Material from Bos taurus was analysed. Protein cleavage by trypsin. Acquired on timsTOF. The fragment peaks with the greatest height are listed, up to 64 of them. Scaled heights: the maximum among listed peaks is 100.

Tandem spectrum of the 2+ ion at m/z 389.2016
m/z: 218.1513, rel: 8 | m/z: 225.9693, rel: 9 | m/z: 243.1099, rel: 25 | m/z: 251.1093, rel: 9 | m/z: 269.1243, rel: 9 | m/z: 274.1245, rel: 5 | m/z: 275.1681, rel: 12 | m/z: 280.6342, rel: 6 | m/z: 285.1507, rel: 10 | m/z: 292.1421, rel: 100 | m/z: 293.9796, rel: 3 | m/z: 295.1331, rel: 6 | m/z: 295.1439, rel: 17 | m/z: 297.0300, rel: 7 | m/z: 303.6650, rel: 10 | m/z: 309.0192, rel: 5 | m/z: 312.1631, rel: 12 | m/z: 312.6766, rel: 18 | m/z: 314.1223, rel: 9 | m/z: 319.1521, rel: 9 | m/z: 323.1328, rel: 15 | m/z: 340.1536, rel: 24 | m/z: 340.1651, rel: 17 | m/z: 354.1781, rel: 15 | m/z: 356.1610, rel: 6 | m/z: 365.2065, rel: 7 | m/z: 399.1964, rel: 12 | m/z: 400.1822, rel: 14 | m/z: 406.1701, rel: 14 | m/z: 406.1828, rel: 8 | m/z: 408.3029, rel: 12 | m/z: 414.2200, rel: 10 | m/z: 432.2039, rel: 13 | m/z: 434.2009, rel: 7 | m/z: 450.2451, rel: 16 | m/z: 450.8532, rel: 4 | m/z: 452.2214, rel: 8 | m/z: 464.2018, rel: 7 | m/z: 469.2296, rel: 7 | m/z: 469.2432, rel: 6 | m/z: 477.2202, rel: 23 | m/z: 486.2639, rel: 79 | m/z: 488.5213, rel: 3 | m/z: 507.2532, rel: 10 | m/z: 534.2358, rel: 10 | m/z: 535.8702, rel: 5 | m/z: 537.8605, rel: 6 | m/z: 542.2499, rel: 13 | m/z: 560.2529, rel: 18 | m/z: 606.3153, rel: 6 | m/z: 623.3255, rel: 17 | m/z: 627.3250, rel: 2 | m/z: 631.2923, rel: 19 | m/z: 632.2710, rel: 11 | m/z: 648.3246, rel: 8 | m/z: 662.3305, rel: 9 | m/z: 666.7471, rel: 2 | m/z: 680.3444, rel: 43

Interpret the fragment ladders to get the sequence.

Precursor m/z 389.2016 at 2+ works out to 776.389 Da neutral mass.

From the C-terminus, the y series, with water plus one proton (19.018) as its origin:
y2 218.1513: +199.1335 = a gap consistent with A + K
y3 275.1681: +57.0168 = G
y5 486.2639: +211.0958 = a gap consistent with N + P
y6 623.3255: +137.0616 = H
y7 680.3444: +57.0189 = G
Gap between the last y ion and the whole peptide (MH+): 97.05 = P

b series, read from the N-terminus, starting from a proton (1.007):
b(n) 292.1421: +291.1348 = a gap consistent with Q + Y
b(n) 560.2529: +268.1108 = a gap consistent with H + M
b(n) 631.2923: +71.0394 = A
Between the last b ion and the whole peptide (MH+ - H2O): 128.09 = K

Combined: PGH{211.0958}GAK. These steps give only the mass of each gap.

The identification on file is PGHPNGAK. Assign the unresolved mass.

Gap 211.0958 -> PN (211.096)
Its calculated mass is 776.393 Da, and the precursor gives 776.389.

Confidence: confident
Ions assigned: y2+ (218.1513) | internal-NGA (243.1099) | internal-PNG (269.1243) | b3-H2O+ (274.1245) | y3+ (275.1681) | b6++ (280.6342) | b3+ (292.1421) | y6++ (312.1631) | internal-GHPN (406.1828) | y5-NH3+ (469.2432) | y5+ (486.2639) | b6-H2O+ (542.2499) | b6+ (560.2529) | y6+ (623.3255) | b7+ (631.2923) | y7+ (680.3444)